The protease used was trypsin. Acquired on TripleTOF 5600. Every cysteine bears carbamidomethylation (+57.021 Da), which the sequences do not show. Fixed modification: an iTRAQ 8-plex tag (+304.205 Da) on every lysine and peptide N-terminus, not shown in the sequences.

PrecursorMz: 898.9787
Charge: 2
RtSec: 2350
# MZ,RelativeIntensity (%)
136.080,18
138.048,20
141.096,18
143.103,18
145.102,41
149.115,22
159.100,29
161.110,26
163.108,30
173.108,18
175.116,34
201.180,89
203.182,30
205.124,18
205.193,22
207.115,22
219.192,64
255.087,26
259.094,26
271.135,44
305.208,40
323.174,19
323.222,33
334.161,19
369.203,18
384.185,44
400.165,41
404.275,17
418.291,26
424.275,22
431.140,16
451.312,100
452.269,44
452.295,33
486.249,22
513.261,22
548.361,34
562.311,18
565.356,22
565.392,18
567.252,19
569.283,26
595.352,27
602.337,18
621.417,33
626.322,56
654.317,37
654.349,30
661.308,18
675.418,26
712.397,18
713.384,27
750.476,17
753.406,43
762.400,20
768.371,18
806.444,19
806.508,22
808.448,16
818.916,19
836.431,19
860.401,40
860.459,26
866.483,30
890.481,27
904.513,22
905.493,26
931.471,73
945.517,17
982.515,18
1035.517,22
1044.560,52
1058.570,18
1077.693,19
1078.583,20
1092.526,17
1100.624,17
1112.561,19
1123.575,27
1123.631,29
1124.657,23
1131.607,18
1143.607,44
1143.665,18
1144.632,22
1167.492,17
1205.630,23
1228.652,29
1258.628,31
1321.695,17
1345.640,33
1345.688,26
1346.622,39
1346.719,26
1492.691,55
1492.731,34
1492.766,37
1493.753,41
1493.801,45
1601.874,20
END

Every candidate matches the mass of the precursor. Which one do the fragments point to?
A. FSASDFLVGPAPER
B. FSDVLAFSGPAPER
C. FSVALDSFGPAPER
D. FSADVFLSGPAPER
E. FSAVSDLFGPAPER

FSDVLAFSGPAPER, listed as B.

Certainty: 0.99
Peak assignments: 175.116 [y1], 384.185 [y3-17], 626.322 [y6], 654.349 [b3], 753.406 [b4], 866.483 [b5], 890.481 [p-17(2+)], 931.471 [y9], 1044.560 [y10], 1143.607 [y11], 1228.652 [b9], 1258.628 [y12], 1345.688 [y13], 1493.801 [b12]